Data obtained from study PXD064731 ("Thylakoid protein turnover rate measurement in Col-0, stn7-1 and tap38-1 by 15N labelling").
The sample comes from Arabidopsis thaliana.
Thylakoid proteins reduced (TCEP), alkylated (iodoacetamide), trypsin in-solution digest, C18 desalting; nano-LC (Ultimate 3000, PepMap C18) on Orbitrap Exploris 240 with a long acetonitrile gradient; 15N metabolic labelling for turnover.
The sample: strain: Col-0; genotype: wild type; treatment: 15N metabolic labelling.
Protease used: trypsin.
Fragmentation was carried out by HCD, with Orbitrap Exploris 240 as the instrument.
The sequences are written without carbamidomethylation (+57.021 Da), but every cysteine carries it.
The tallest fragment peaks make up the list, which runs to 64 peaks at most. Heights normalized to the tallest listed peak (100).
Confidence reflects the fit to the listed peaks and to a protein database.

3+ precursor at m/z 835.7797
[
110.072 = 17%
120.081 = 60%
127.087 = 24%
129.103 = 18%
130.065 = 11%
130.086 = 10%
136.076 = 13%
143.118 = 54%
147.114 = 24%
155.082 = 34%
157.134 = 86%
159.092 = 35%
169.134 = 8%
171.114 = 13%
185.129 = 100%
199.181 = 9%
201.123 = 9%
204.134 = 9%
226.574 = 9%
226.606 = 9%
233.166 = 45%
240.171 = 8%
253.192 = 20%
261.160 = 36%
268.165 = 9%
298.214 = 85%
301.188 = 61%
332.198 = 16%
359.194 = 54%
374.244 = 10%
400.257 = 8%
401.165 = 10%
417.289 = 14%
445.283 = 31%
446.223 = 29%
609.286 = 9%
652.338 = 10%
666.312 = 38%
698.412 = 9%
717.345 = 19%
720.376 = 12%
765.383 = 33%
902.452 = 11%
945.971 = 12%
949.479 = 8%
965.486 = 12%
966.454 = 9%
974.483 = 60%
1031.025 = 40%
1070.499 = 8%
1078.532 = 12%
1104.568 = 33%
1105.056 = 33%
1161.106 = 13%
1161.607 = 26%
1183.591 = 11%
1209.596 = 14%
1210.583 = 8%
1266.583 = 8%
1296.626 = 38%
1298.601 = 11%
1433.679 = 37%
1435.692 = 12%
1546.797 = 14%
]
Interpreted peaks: 110.072 [H immonium]; 120.081 [F immonium]; 129.103 [y1-H2O]; 130.086 [y1-NH3]; 136.076 [Y immonium]; 143.118 [int. LG-CO]; 147.114 [y1]; 157.134 [a2]; 171.114 [int. LG]; 185.129 [b2]; 201.123 [int. SI]; 233.166 [int. LF-CO]; 261.160 [int. LF]; 298.214 [b3]; 359.194 [y3]; 374.244 [int. LLF]; 417.289 [a4]; 445.283 [b4]; 446.223 [y4]; 609.286 [y5]; 666.312 [y6]; 717.345 [y13²⁺]; 765.383 [y7]; 902.452 [y17²⁺]; 945.971 [y18²⁺]; 965.486 [y19-H2O²⁺]; 974.483 [y19²⁺]; 1031.025 [y20²⁺]; 1104.568 [y21²⁺]; 1161.106 [y22²⁺]; 1161.607 [y22²⁺ isotope]; 1209.596 [y11]; 1296.626 [y12]; 1433.679 [y13]
Rank 1: ALLFLGSGSIIHSMEAIVGYSPDK 99%
Protein's organism: Arabidopsis thaliana